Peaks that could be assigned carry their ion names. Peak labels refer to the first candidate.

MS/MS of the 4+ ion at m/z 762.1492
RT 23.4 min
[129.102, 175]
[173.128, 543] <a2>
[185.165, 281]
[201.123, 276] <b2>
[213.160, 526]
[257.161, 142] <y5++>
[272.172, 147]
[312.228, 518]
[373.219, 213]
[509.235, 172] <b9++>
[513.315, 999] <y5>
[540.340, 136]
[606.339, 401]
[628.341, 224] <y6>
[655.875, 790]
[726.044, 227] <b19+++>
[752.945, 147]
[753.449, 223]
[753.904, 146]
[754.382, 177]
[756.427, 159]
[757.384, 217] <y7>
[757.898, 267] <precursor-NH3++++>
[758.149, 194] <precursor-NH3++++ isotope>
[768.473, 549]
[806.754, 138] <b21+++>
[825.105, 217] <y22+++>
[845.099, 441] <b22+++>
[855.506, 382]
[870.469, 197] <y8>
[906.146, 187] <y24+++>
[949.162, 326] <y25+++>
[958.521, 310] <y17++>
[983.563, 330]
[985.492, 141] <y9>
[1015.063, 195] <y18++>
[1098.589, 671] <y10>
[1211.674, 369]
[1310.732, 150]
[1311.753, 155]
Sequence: SLEDKGYSHLIGRPHKELDLEDPAAVR
Match confidence: very likely, 90%
Modified residues: none | Cleavages seen: 11 of 26 | Protein: GDP-L-fucose synthase (fcl, B2URI8) | Position in protein: 23-49 | Organism: Akkermansia muciniphila | Observed mass: 3044.568 Da | Order not fixed by the main ion series: S1-L2, D4-K5, G6-H9, I11-E17, P23-R27
Likely interfering peptide: LVVIDQSPIGKTPR (2+, m/z 761.95): 213.160 is b2, 272.172 is y2, 312.228 is b3, 373.219 is y3, 540.340 is b5, 768.473 is y7, 855.506 is y8, 983.563 is y9, 1211.674 is y11

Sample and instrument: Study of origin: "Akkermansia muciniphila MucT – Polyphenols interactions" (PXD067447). The origin of the sample is Akkermansia muciniphila ATCC BAA-835. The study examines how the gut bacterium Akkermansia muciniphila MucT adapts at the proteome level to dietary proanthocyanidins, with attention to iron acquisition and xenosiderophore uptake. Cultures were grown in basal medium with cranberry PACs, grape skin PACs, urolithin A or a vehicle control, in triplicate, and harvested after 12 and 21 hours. Conditions of this sample: strain: MucT (ATCC BAA-835); material: cells; medium: basal medium; treatment: vehicle control; time: 21 h. Proteins were proteolysed with trypsin. Which instrument and fragmentation? Orbitrap Exploris 480 and HCD.